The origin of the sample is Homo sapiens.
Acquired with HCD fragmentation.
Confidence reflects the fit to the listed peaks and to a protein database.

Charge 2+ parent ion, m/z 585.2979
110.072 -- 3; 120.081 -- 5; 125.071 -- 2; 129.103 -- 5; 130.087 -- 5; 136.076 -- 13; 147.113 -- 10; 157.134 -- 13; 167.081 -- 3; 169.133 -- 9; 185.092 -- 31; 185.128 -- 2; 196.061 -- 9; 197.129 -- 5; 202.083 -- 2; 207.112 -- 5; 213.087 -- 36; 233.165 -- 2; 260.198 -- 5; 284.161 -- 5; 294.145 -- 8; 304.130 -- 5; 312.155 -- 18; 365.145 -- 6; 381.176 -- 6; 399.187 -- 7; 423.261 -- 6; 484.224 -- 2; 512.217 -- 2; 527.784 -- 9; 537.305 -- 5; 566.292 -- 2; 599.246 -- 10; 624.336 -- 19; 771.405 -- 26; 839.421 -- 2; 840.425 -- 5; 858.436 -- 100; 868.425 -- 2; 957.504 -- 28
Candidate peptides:
1. DPVSFSNYLK (prob. 99%)
Mods: none
Mass error: +4.1 ppm
Protein match: Protein MEMO1 (MEMO1, Q9Y316)
Residues: 228-237
Protein's organism: Homo sapiens
Order not fixed by the main ion series: none
Assignments:
* 120.081 = F immonium
* 129.103 = y1-H2O
* 130.087 = y1-NH3
* 136.076 = Y immonium
* 147.113 = y1
* 169.133 = int PV-CO
* 185.092 = a2
* 197.129 = int PV
* 202.083 = int SN
* 213.087 = b2
* 260.198 = y2
* 284.161 = a3
* 294.145 = b3-H2O
* 312.155 = b3
* 365.145 = int SNY
* 381.176 = b4-H2O
* 399.187 = b4
* 423.261 = y3
* 512.217 = int FSNY
* 527.784 = y9^2
* 537.305 = y4
* 624.336 = y5
* 771.405 = y6
* 840.425 = y7-H2O
* 858.436 = y7
* 957.504 = y8